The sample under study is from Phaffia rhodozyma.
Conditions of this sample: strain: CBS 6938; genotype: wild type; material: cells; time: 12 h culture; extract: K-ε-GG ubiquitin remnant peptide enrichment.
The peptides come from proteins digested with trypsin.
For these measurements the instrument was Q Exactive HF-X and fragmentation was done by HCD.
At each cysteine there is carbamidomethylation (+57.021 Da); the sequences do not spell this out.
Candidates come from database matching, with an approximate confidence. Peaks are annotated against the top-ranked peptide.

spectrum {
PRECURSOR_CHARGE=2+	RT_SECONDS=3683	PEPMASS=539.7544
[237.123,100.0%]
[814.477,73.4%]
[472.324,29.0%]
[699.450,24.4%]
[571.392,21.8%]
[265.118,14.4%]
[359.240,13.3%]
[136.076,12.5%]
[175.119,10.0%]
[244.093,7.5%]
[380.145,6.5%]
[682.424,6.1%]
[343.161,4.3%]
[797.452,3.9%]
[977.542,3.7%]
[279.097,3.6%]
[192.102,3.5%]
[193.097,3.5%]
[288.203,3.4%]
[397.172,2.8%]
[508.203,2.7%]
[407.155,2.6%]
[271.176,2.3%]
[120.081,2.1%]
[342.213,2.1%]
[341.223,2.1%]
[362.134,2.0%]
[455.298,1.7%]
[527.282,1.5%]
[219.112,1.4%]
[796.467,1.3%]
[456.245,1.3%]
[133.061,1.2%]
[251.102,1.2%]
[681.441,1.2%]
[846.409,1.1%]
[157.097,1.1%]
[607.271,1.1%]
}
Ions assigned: 175.119 [y1], 846.409 [y6]
Leading candidate: TMDIEWQR
Match confidence: 0.90
Competing matches: none in contention
Explained intensity: 3% | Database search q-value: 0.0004 | Precursor neutral mass: 1077.494 Da | Order not fixed by the main ion series: T1-M2, D3-Q7